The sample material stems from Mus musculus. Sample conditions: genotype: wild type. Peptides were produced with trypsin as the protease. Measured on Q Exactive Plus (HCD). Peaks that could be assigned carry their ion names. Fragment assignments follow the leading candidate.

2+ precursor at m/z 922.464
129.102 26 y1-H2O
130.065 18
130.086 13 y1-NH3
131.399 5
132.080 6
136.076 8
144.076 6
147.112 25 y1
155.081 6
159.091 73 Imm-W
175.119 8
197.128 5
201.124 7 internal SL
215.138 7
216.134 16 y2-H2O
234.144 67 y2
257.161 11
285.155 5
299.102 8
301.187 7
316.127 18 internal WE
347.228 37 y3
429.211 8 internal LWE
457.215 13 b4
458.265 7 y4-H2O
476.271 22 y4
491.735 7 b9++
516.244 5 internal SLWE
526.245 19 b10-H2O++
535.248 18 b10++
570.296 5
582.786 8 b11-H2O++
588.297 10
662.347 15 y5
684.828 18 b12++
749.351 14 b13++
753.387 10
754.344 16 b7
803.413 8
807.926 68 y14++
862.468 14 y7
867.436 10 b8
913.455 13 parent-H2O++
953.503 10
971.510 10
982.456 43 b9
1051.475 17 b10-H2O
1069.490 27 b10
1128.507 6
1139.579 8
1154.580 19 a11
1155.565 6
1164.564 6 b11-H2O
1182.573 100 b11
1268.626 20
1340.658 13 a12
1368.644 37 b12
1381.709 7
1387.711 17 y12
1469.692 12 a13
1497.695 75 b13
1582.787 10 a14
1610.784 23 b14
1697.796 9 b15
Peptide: GD[Carbamidomethyl]ARPAEIDSLWEISK 0.35; alternatively [Carbamidomethyl]-GDARPAEIDSLWEISK 0.25; alternatively another sequence or form 0.40
Positional isomers that this scan does not fully resolve.
Precursor neutral mass: 1842.913 Da